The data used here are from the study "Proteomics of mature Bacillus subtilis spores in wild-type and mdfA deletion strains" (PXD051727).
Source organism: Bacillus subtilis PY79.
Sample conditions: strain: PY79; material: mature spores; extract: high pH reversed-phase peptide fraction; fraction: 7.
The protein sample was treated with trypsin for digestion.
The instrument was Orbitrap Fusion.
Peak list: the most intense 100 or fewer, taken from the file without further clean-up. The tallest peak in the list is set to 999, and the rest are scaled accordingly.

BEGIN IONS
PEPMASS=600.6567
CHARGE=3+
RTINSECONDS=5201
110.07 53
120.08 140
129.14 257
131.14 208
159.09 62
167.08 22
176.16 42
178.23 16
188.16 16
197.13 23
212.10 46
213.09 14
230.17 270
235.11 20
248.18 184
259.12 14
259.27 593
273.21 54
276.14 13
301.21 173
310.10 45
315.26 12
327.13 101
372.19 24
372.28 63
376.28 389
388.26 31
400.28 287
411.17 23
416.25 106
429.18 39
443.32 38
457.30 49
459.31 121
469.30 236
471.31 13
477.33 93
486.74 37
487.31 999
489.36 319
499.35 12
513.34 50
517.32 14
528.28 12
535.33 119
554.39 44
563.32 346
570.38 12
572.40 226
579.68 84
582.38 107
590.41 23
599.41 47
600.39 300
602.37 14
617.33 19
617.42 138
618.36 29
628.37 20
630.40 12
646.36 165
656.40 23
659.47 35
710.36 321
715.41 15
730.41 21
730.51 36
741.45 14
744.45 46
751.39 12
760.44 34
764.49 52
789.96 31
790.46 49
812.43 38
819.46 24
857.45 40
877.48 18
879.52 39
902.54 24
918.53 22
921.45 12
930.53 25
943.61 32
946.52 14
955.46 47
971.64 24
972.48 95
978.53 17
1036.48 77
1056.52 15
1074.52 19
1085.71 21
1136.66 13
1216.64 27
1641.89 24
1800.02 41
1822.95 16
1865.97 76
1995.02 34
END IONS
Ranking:
1. [+229.1629]-WFM[+15.9949]PNDFQLK[+229.1629]	0.99
Formula: C80[13C]8H128N16[15N]2O20S
Mass error: +0.0 ppm
Cleavages seen: 8 of 9
From protein: Uncharacterized protein YndB (yndB, O31806)
Assignments:
120.08  F immonium
129.14  reporter ion
131.14  reporter ion
159.09  W immonium
230.17  whole tag
327.13  internal PND
376.28  y1
388.26  a1
416.25  b1
489.36  y2
535.33  a2
563.32  b2
599.41  y3-H2O
617.42  y3
646.36  b3-CH4SO
710.36  b3
764.49  y4
857.45  b5-CH4SO
879.52  y5
921.45  b5
972.48  b6-CH4SO
1036.48  b6